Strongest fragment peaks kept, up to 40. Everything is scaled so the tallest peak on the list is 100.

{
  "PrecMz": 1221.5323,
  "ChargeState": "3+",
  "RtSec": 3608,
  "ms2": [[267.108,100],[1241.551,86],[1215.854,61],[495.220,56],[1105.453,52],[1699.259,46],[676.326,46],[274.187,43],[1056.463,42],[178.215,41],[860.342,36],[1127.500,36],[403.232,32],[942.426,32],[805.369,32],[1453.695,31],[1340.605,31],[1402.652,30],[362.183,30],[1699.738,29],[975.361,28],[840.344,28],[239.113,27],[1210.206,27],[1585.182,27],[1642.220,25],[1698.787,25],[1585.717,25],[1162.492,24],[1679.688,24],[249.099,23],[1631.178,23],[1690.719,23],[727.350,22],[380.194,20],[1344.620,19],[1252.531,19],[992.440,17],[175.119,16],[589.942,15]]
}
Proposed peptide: HEIDSYDDRFQSADETGQDLVNANHEASDEVR, 0.98
Modified residues: none; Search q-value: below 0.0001; Source protein: Spectrin alpha chain, erythrocytic 1 (SPTA1, P02549); Position in protein: 417-448; Taxon: Homo sapiens; Precursor neutral mass: 3661.575 Da; Residues whose order the peaks leave open: H1-E2, S5-D7, R9-D14, E15-D19, A27-D29
Explained peaks:
175.119 → y1
239.113 → a2
249.099 → b2-H2O
267.108 → b2
274.187 → y2
362.183 → b3-H2O
380.194 → b3
403.232 → y3
495.220 → b4
676.326 → y6
727.350 → y13++
805.369 → y7
840.344 → b14++
860.342 → b7
942.426 → y8
975.361 → b8
992.440 → y18++
1056.463 → y9
1105.453 → b19++
1127.500 → y10
1215.854 → prec-NH3+++
1241.551 → y11
1340.605 → y12
1344.620 → y24++
1453.695 → y13
1642.220 → y29++
1679.688 → b14

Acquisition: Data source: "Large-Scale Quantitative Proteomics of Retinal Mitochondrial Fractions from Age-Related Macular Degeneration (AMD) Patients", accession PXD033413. The material is from Homo sapiens. Sample conditions: material: retinal pigment epithelium, organelle-enriched fraction; clinical group: early AMD (Minnesota Grading System stage 2). The digestion used trypsin. Acquired on Orbitrap Fusion Lumos.